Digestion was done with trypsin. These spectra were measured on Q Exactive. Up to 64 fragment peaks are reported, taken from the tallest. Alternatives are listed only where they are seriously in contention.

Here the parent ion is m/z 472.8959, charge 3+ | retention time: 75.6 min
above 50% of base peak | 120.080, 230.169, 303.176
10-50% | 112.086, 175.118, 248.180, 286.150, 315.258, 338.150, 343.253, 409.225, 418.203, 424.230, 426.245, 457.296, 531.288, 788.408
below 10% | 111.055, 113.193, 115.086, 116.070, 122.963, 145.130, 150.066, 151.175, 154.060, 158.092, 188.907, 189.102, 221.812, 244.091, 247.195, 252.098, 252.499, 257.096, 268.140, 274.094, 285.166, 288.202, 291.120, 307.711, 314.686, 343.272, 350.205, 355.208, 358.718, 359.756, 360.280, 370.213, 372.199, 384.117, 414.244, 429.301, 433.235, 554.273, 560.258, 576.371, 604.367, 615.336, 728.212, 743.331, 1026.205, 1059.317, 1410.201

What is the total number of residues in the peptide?
Peptide length = 9 residues.

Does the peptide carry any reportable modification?
Yes, it is modified: a TMT 6/10/11-plex tag on the N-terminus and phosphorylation on S4.

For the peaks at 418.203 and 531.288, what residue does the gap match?
Difference 113.085, in line with leucine or isoleucine (L/I) (residue mass 113.084).

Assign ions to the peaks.
112.086: Imm-R-NH3
120.080: Imm-F
158.092: y1-NH3
175.118: y1
230.169: cleaved tag
244.091: int DQ
285.166: y2-H2O
286.150: y2-NH3
303.176: y2
315.258: a1
343.253: b1
418.203: y3
429.301: a2
457.296: b2
531.288: y4
576.371: a3
604.367: b3
788.408: b5-H3PO4

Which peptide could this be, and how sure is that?
[+229.1629]-INFS[+79.9663]DLDQR 0.99

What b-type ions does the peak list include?
b1, b2 and b3.